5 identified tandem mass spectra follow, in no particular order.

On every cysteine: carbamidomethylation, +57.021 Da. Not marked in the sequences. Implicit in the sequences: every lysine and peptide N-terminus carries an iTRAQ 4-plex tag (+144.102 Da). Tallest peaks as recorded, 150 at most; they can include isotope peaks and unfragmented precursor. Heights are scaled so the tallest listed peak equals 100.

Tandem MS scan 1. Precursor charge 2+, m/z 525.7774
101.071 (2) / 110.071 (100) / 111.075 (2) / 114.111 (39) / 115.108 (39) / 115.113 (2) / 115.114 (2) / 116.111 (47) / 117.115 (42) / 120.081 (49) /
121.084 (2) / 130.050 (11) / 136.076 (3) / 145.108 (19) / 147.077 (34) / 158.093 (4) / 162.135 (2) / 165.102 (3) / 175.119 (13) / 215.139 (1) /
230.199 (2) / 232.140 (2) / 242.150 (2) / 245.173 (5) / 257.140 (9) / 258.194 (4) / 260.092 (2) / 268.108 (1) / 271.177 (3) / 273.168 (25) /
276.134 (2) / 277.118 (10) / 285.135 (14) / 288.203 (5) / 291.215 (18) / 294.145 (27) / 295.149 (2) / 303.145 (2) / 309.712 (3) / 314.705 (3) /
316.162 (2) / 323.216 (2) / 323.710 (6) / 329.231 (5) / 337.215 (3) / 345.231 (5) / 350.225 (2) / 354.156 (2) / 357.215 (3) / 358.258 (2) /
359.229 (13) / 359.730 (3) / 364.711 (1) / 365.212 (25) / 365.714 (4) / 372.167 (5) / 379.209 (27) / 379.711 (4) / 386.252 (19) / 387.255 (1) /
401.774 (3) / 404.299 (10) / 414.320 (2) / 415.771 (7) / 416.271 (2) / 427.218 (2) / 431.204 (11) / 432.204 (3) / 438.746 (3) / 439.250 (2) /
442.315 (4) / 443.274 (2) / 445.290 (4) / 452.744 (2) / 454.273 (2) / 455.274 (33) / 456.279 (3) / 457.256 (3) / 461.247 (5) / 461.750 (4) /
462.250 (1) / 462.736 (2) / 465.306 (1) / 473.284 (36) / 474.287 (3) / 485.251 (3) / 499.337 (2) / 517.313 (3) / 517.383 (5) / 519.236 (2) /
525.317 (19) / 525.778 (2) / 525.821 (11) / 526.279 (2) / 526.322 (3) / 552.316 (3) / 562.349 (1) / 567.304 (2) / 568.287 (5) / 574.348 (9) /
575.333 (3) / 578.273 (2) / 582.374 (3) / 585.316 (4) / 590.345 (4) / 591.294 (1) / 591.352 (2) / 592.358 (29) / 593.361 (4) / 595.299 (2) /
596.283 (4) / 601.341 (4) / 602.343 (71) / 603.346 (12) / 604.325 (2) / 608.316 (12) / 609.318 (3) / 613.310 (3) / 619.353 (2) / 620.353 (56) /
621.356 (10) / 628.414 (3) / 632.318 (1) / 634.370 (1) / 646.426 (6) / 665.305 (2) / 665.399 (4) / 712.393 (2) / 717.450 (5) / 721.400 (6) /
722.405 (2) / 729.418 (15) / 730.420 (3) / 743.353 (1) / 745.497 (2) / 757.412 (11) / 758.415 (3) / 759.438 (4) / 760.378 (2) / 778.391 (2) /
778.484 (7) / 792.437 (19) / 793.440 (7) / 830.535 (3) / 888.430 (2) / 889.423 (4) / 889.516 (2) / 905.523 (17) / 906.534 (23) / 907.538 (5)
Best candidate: QLSFHFQ (99%)
Calculated mass: 1049.5416 Da | From protein: Tryptophan--tRNA ligase, cytoplasmic (Wars1, P32921) | Residues whose order the peaks leave open: none
Explained peaks:
m/z 101.071: Q immonium
m/z 110.071: H immonium
m/z 111.075: H immonium iso1
m/z 114.111: reporter
m/z 115.108: reporter
m/z 115.113: reporter
m/z 115.114: reporter
m/z 116.111: reporter
m/z 117.115: reporter
m/z 120.081: F immonium
m/z 121.084: F immonium iso1
m/z 130.050: y1-NH3
m/z 145.108: tag ion
m/z 147.077: y1
m/z 245.173: a1
m/z 257.140: internal FH-CO
m/z 273.168: b1
m/z 276.134: y2-H2O
m/z 277.118: y2-NH3
m/z 285.135: internal FH
m/z 294.145: y2
m/z 295.149: y2 iso1
m/z 354.156: internal SFH-H2O
m/z 358.258: a2
m/z 372.167: internal SFH
m/z 379.209: b5²⁺
m/z 379.711: b5²⁺ iso1
m/z 386.252: b2
m/z 387.255: b2 iso1
m/z 431.204: y3
m/z 432.204: internal FHF
m/z 445.290: a3
m/z 452.744: b6²⁺
m/z 455.274: b3-H2O
m/z 456.279: b3-H2O iso1
m/z 473.284: b3
m/z 474.287: b3 iso1
m/z 485.251: internal LSFH
m/z 519.236: internal SFHF
m/z 525.778: p²⁺
m/z 526.279: p²⁺ iso1
m/z 578.273: y4
m/z 592.358: a4
m/z 593.361: a4 iso1
m/z 602.343: b4-H2O
m/z 603.346: b4-H2O iso1
m/z 620.353: b4
m/z 621.356: b4 iso1
m/z 665.305: y5
m/z 729.418: a5
m/z 730.420: a5 iso1
m/z 757.412: b5
m/z 758.415: b5 iso1
m/z 760.378: y6-H2O
m/z 778.391: y6

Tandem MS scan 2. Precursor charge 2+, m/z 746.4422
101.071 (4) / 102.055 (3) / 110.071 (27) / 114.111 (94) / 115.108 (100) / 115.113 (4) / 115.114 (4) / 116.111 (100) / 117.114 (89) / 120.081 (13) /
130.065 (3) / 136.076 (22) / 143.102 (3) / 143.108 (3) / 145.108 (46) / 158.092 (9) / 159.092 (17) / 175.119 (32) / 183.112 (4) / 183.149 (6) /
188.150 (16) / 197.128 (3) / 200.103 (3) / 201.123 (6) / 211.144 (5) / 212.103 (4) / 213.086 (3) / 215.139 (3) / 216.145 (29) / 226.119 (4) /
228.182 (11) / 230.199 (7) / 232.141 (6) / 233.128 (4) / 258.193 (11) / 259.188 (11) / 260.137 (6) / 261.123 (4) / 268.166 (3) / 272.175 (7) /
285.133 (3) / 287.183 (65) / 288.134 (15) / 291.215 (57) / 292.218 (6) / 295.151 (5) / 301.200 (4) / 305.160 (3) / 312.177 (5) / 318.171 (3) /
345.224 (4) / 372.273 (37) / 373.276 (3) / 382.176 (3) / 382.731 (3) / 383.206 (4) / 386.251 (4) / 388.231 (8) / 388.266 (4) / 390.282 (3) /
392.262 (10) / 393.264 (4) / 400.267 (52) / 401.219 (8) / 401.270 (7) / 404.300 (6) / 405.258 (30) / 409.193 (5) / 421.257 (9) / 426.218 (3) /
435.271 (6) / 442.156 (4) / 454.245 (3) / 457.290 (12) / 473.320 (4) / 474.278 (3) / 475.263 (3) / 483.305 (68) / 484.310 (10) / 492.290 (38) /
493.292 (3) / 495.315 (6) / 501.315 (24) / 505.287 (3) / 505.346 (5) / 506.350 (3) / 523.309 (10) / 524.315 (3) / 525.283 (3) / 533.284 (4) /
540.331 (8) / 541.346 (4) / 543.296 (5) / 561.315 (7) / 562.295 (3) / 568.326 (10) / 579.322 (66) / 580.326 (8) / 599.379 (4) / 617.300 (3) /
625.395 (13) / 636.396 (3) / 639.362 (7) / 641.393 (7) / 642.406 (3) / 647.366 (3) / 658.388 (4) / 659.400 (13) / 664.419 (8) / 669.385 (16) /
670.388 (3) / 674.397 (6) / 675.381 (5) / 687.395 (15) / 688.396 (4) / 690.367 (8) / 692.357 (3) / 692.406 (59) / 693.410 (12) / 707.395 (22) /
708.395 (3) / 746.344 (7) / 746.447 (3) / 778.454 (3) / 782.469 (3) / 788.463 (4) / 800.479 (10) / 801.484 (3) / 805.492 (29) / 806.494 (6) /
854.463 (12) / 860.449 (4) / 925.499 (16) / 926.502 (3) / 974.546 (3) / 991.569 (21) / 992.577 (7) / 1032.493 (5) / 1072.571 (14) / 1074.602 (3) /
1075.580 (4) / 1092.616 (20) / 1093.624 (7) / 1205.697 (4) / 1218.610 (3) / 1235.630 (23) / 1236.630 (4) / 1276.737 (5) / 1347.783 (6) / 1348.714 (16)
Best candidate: AALTWILSSNK (99%)
Calculated mass: 1490.8700 Da | From protein: LEM domain-containing protein 2 (Lemd2, Q6DVA0) | Residues whose order the peaks leave open: none
Explained peaks:
m/z 114.111: reporter
m/z 115.108: reporter
m/z 115.113: reporter
m/z 115.114: reporter
m/z 116.111: reporter
m/z 117.114: reporter
m/z 145.108: tag ion
m/z 159.092: W immonium
m/z 183.112: internal LS-H2O
m/z 188.150: a1
m/z 197.128: internal LT-H2O
m/z 201.123: internal LS
m/z 215.139: internal LT
m/z 216.145: b1
m/z 259.188: a2
m/z 260.137: internal TW-CO
m/z 287.183: b2
m/z 288.134: internal TW
m/z 291.215: y1
m/z 292.218: y1 iso1
m/z 372.273: a3
m/z 373.276: a3 iso1
m/z 383.206: internal LTW-H2O
m/z 388.231: y2-NH3
m/z 400.267: b3
m/z 401.219: internal LTW
m/z 401.270: b3 iso1
m/z 405.258: y2
m/z 473.320: a4
m/z 474.278: y3-H2O
m/z 475.263: y3-NH3
m/z 483.305: b4-H2O
m/z 484.310: b4-H2O iso1
m/z 492.290: y3
m/z 493.292: y3 iso1
m/z 501.315: b4
m/z 561.315: y4-H2O
m/z 562.295: y4-NH3
m/z 579.322: y4
m/z 580.326: y4 iso1
m/z 659.400: a5
m/z 669.385: b5-H2O
m/z 670.388: b5-H2O iso1
m/z 674.397: y5-H2O
m/z 675.381: y5-NH3
m/z 687.395: b5
m/z 688.396: b5 iso1
m/z 692.406: y5
m/z 693.410: y5 iso1
m/z 746.447: p²⁺
m/z 782.469: b6-H2O
m/z 788.463: y6-NH3
m/z 800.479: b6
m/z 801.484: b6 iso1
m/z 805.492: y6
m/z 806.494: y6 iso1
m/z 974.546: y7-NH3
m/z 991.569: y7
m/z 992.577: y7 iso1
m/z 1074.602: y8-H2O
m/z 1092.616: y8
m/z 1093.624: y8 iso1
m/z 1205.697: y9
m/z 1276.737: y10

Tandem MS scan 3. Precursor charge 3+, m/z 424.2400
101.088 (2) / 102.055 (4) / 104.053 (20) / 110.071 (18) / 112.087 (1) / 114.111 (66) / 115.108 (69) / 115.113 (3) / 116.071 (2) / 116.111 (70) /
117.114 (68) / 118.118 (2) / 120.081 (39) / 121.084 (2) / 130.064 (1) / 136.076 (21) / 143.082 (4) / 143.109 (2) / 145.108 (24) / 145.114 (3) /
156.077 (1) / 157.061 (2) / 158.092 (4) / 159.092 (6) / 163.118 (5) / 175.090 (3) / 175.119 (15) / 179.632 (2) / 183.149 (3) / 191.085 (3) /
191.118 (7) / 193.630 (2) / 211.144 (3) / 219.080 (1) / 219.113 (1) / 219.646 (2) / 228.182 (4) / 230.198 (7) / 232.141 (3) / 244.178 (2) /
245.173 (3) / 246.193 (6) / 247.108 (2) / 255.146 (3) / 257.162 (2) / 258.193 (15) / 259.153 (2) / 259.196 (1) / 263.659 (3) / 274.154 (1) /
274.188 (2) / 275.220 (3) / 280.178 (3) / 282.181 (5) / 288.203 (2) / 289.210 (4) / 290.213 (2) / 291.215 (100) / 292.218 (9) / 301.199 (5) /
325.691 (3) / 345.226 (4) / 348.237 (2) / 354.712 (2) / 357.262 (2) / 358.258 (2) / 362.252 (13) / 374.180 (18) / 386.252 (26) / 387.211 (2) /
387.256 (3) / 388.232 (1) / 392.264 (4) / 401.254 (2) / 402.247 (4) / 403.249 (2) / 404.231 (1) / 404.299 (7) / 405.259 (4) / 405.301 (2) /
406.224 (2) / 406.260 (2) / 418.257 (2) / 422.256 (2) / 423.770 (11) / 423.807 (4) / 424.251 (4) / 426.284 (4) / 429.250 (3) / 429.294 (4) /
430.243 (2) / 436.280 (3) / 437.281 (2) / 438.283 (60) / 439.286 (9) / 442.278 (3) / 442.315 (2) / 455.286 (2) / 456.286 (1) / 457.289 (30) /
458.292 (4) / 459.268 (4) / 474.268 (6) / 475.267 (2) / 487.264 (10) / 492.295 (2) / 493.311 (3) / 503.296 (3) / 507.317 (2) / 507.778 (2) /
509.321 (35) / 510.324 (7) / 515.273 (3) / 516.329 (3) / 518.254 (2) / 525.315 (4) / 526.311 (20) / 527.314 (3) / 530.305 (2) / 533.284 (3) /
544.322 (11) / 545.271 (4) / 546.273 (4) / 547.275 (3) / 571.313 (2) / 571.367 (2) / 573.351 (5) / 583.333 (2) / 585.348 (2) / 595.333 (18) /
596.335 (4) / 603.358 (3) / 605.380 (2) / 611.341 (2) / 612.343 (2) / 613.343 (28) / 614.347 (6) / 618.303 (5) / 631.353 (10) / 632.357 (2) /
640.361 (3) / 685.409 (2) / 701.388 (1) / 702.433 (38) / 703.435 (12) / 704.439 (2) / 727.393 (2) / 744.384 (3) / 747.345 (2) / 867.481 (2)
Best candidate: IQASSMAFK (99%)
Calculated mass: 1269.6995 Da | From protein: Transgelin-2 (Tagln2, Q9WVA4) | Residues whose order the peaks leave open: none
Explained peaks:
m/z 104.053: M immonium
m/z 114.111: reporter
m/z 115.108: reporter
m/z 115.113: reporter
m/z 116.111: reporter
m/z 117.114: reporter
m/z 118.118: reporter iso1
m/z 120.081: F immonium
m/z 121.084: F immonium iso1
m/z 145.108: tag ion
m/z 191.085: internal SM-CO
m/z 191.118: internal AF-CO
m/z 219.080: internal SM
m/z 219.113: internal AF
m/z 219.646: y2²⁺
m/z 230.198: a1
m/z 258.193: b1
m/z 259.196: b1 iso1
m/z 274.188: y1-NH3
m/z 291.215: y1
m/z 292.218: y1 iso1
m/z 358.258: a2
m/z 386.252: b2
m/z 387.256: b2 iso1
m/z 429.294: a3
m/z 438.283: y2
m/z 439.286: y2 iso1
m/z 457.289: b3
m/z 458.292: b3 iso1
m/z 492.295: y3-NH3
m/z 509.321: y3
m/z 510.324: y3 iso1
m/z 516.329: a4
m/z 526.311: b4-H2O
m/z 527.314: b4-H2O iso1
m/z 544.322: b4
m/z 603.358: a5
m/z 613.343: b5-H2O
m/z 614.347: b5-H2O iso1
m/z 631.353: b5
m/z 632.357: b5 iso1
m/z 640.361: y4
m/z 727.393: y5
m/z 744.384: b6-H2O

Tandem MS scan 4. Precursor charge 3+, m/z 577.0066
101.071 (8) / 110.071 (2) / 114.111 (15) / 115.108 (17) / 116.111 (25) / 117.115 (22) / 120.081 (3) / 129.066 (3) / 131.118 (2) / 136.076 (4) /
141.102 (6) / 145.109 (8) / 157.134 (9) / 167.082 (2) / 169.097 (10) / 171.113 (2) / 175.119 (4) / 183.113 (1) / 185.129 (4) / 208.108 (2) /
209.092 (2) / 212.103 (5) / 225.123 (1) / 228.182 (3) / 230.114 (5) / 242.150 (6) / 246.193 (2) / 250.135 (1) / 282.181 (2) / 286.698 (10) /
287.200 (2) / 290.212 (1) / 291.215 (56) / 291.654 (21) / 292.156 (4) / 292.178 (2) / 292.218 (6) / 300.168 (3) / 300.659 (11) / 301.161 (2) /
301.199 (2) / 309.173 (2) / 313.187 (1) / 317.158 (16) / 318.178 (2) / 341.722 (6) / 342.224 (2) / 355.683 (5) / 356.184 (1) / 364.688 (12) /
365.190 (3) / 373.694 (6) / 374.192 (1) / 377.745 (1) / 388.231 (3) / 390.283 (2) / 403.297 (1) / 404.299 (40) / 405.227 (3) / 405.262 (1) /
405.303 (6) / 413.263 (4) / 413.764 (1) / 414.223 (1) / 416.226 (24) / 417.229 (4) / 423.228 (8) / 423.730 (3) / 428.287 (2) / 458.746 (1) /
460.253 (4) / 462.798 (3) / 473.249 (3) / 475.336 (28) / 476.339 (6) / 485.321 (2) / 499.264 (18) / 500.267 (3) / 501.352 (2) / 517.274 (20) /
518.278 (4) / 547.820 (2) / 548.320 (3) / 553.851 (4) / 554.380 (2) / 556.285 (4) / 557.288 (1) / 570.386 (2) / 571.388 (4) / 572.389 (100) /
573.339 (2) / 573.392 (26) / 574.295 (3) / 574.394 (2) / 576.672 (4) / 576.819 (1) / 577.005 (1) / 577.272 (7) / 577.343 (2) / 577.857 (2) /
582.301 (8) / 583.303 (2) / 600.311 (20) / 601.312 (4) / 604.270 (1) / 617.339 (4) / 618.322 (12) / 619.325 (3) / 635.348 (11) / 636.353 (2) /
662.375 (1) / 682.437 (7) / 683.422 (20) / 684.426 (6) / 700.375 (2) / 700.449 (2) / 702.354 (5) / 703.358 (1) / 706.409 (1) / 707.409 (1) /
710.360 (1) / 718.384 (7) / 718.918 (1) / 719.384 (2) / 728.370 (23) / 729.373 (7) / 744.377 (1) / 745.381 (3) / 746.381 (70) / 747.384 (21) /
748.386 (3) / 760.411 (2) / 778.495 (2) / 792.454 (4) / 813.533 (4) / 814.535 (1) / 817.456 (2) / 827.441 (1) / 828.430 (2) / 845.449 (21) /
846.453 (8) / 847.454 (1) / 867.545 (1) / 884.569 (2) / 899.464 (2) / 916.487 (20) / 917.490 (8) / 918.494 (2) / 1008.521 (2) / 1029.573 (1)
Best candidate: GDVTTQVALQPALK (99%)
Calculated mass: 1728.0025 Da | From protein: Superoxide dismutase [Mn], mitochondrial (Sod2, P09671) | Residues whose order the peaks leave open: G1-D2
Explained peaks:
m/z 101.071: Q immonium
m/z 114.111: reporter
m/z 115.108: reporter
m/z 116.111: reporter
m/z 117.115: reporter
m/z 141.102: internal PA-CO
m/z 145.109: tag ion
m/z 157.134: internal AL-CO
m/z 169.097: internal PA
m/z 171.113: internal VA
m/z 185.129: internal AL
m/z 212.103: internal TQ-H2O
m/z 230.114: internal TQ
m/z 242.150: internal LQ
m/z 282.181: internal PAL
m/z 286.698: y4²⁺
m/z 287.200: y4²⁺ iso1
m/z 291.215: y1
m/z 313.187: internal ALQ
m/z 317.158: b2
m/z 388.231: a3
m/z 404.299: y2
m/z 405.303: y2 iso1
m/z 416.226: b3
m/z 417.229: b3 iso1
m/z 475.336: y3
m/z 476.339: y3 iso1
m/z 499.264: b4-H2O
m/z 500.267: b4-H2O iso1
m/z 517.274: b4
m/z 518.278: b4 iso1
m/z 554.380: y4-H2O
m/z 572.389: y4
m/z 573.392: y4 iso1
m/z 574.394: y4 iso2
m/z 577.005: p³⁺
m/z 577.343: p³⁺ iso1
m/z 600.311: b5-H2O
m/z 601.312: b5-H2O iso1
m/z 618.322: b5
m/z 619.325: b5 iso1
m/z 683.422: y5-NH3
m/z 684.426: y5-NH3 iso1
m/z 700.449: y5
m/z 718.384: a6
m/z 719.384: a6 iso1
m/z 728.370: b6-H2O
m/z 729.373: b6-H2O iso1
m/z 746.381: b6
m/z 747.384: b6 iso1
m/z 748.386: b6 iso2
m/z 813.533: y6
m/z 814.535: y6 iso1
m/z 817.456: a7
m/z 827.441: b7-H2O
m/z 828.430: b7-NH3
m/z 845.449: b7
m/z 846.453: b7 iso1
m/z 847.454: b7 iso2
m/z 867.545: y7-NH3
m/z 884.569: y7
m/z 899.464: b8-NH3
m/z 916.487: b8
m/z 917.490: b8 iso1
m/z 918.494: b8 iso2
m/z 1029.573: b9

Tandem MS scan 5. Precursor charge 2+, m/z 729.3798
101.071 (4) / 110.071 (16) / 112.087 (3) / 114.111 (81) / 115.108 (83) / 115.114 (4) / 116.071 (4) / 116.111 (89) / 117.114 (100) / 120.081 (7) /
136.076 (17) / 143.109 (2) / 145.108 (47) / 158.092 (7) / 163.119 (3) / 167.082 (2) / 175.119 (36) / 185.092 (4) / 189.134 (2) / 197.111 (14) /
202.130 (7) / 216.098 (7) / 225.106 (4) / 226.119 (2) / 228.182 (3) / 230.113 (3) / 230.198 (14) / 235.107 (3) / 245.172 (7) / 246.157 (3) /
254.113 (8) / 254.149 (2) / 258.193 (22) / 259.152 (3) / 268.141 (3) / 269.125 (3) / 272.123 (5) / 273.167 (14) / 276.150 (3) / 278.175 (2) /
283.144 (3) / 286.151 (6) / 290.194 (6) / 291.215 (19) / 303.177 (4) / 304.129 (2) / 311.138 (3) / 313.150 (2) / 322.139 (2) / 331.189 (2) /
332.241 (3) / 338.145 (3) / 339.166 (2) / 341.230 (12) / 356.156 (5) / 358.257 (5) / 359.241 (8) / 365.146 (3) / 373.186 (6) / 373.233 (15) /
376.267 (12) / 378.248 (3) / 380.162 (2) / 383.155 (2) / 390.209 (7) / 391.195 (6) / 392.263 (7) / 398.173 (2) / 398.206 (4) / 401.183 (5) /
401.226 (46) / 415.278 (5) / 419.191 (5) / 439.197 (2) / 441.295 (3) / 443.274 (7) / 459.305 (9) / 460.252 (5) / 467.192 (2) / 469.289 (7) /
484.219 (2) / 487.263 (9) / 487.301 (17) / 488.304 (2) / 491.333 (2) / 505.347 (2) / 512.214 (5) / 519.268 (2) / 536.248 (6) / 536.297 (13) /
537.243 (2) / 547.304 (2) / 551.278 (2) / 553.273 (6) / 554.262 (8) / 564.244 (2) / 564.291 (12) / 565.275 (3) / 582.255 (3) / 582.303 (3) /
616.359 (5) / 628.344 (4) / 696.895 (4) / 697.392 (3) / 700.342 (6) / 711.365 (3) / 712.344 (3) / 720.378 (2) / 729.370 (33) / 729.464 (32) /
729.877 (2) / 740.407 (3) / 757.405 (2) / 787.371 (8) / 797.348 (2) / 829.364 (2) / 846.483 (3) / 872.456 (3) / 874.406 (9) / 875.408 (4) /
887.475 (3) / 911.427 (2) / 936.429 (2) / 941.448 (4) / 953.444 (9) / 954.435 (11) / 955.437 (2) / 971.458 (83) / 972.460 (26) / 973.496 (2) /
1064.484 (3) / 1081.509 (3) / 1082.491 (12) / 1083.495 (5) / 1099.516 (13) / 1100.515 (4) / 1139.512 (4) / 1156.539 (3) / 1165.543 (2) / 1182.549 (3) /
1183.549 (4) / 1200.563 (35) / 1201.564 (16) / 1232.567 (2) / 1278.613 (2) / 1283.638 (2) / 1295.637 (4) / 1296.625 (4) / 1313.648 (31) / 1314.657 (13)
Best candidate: LTQPSSFYSQR (99%)
Calculated mass: 1456.7432 Da | From protein: Mitochondrial inner membrane m-AAA protease component paraplegin (Spg7, Q3ULF4) | Residues whose order the peaks leave open: none
Explained peaks:
m/z 101.071: Q immonium
m/z 112.087: R-NH3 immonium
m/z 114.111: reporter
m/z 115.108: reporter
m/z 115.114: reporter
m/z 116.111: reporter
m/z 117.114: reporter
m/z 120.081: F immonium
m/z 136.076: Y immonium
m/z 145.108: tag ion
m/z 158.092: y1-NH3
m/z 167.082: internal PS-H2O
m/z 175.119: y1
m/z 185.092: internal PS
m/z 216.098: internal SQ
m/z 226.119: internal QP
m/z 230.113: internal TQ
m/z 230.198: a1
m/z 235.107: internal SF
m/z 254.113: internal PSS-H2O
m/z 258.193: b1
m/z 272.123: internal PSS
m/z 283.144: internal FY-CO
m/z 286.151: y2-NH3
m/z 303.177: y2
m/z 304.129: internal SSF-H2O
m/z 311.138: internal FY
m/z 313.150: internal QPS
m/z 322.139: internal SSF
m/z 341.230: b2-H2O
m/z 359.241: b2
m/z 373.186: y3-NH3
m/z 380.162: internal SFY-H2O
m/z 390.209: y3
m/z 398.173: internal SFY
m/z 419.191: internal PSSF
m/z 459.305: a3
m/z 469.289: b3-H2O
m/z 487.301: b3
m/z 488.304: b3 iso1
m/z 536.248: y4-NH3
m/z 553.273: y4
m/z 582.255: internal PSSFY
m/z 700.342: y5
m/z 720.378: p-H2O²⁺
m/z 740.407: b6-H2O
m/z 787.371: y6
m/z 874.406: y7
m/z 875.408: y7 iso1
m/z 887.475: b7-H2O
m/z 953.444: y8-H2O
m/z 954.435: y8-NH3
m/z 955.437: y8-NH3 iso1
m/z 971.458: y8
m/z 972.460: y8 iso1
m/z 1081.509: y9-H2O
m/z 1082.491: y9-NH3
m/z 1083.495: y9-NH3 iso1
m/z 1099.516: y9
m/z 1100.515: y9 iso1
m/z 1182.549: y10-H2O
m/z 1183.549: y10-H2O iso1
m/z 1200.563: y10
m/z 1201.564: y10 iso1
m/z 1283.638: b10

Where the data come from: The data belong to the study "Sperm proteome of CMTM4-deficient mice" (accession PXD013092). Sample species: Mus musculus. Conditions of this sample: material: sperm; itraq mix: Cmtm4 knockout and wild type. The protein sample was treated with trypsin for digestion. MS/MS acquired on Q Exactive.